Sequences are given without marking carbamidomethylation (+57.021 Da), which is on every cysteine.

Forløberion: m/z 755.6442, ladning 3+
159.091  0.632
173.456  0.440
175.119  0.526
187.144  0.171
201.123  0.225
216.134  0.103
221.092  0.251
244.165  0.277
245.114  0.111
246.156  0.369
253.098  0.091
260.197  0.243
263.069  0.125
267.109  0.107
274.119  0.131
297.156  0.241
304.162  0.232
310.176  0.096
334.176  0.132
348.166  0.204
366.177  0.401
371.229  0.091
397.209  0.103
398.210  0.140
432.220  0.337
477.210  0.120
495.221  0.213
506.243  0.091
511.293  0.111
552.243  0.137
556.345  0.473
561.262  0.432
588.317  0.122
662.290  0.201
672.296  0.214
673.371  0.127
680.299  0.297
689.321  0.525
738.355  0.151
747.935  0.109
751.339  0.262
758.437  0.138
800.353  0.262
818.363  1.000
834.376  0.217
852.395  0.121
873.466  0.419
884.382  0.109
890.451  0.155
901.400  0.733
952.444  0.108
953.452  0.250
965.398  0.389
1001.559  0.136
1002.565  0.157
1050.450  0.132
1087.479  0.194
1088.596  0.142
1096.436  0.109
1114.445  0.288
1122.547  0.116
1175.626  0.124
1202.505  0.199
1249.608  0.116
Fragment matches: y1 +R = 175.119 | y2 +E = 304.162 | y3 +Q = 432.220 | y4 +E = 561.262 | y5 +Q = 689.321 | y6 +E = 818.363 | y7 +M(+15.99) = 965.398 | b3 +EVH = 366.177 | b4 +E = 495.221 | b5 +G = 552.243 | b6 +Q = 680.299 | b7 +A = 751.339 | b10 +TM(+15.99)D = 1114.445 | y5-NH3 = 672.296 | y6-H2O = 800.353 | y7-CH4SO = 901.400 | y8-CH4SO = 1087.479 | y9-CH4SO = 1202.505 | b3-H2O = 348.166 | b4-H2O = 477.210 | b6-H2O = 662.290 | b8-H2O = 834.376 | b10-CH4SO = 1050.450 | b10-H2O = 1096.436 | a2 = 201.123 | internal M(+15.99)D = 263.069 | internal HE = 267.109 | imm W = 159.091
Candidates:
1) EVHEGQATM(+15.99)DWM(+15.99)EQEQER | 99%
Modifications: oxidation on M9 and oxidation on M12; Calculated mass: 2263.9110 Da; Intensity explained: 58%; Protein: Elongation factor G (fusA, Q8R602); Residues: 42-59

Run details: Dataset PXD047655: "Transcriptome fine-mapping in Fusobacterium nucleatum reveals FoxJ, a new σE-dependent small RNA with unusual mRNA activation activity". Origin (species): Fusobacterium nucleatum subsp. nucleatum ATCC 23726. The sample: strain: ATCC 23726; material: cells; genome: NZ_CP028109.1. The digestion used trypsin. Acquired on Orbitrap Fusion with HCD.